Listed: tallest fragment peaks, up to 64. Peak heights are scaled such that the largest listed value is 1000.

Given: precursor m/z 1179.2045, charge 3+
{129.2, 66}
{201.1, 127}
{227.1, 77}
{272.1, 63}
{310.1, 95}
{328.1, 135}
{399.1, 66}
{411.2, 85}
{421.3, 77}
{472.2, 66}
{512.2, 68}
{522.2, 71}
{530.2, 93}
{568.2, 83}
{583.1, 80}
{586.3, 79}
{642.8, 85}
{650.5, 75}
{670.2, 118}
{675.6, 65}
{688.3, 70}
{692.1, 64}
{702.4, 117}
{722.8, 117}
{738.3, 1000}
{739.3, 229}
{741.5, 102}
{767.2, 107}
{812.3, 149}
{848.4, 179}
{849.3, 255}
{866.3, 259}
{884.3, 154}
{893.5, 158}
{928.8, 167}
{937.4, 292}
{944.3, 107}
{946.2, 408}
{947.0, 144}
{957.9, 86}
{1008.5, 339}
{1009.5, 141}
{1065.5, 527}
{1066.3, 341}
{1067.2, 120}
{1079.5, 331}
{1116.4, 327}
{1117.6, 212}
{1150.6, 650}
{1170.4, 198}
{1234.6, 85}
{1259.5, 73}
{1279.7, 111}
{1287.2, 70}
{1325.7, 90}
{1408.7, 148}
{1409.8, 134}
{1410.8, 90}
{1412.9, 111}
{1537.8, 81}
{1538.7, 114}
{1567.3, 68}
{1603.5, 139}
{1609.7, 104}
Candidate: AEESNKAEEQPETAAEAAAAEEEAAAAQPETTYK (prob. 99%)
Modified residues: none
Mass error: +4.5 ppm
Share of listed intensity explained: 51%
Cleavages seen: 17 of 33
Measured neutral mass: 3534.592 Da
Order taken from the database: A1-E2, S4-Q10, P11-A17, P29-E30, Y33-K34
Matched peaks: 310.1 y_2 | 411.2 y_3 | 512.2 y_4 | 738.3 y_6 | 866.3 y_7 | 937.4 y_8 | 1008.5 y_9 | 1079.5 y_10 | 1150.6 y_11 | 1279.7 y_12 | 1408.7 y_13 | 1537.8 y_14 | 1603.5 y_31^2 | 201.1 b_2 | 1116.4 b_10 | 893.5 b_17^2 | 928.8 b_18^2 | 129.2 y_1-H2O | 848.4 y_7-H2O | 399.1 b_4-H2O | 884.3 b_17-H2O^2 | 739.3 y_6 13C | 1009.5 y_9 13C | 1409.8 y_13 13C

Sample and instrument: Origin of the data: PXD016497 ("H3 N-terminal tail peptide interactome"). The biological source of the sample is Xenopus laevis. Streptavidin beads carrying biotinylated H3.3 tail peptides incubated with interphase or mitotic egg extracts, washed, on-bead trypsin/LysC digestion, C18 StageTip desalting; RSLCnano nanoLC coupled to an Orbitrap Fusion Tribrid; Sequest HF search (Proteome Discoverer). Experimental condition: material: egg extract; extract: biotinylated H3.3 N-terminal tail peptide pull-down, streptavidin beads. The proteins were cleaved with trypsin. Which fragmentation method? HCD. Fragment tolerance: 0.5 m/z.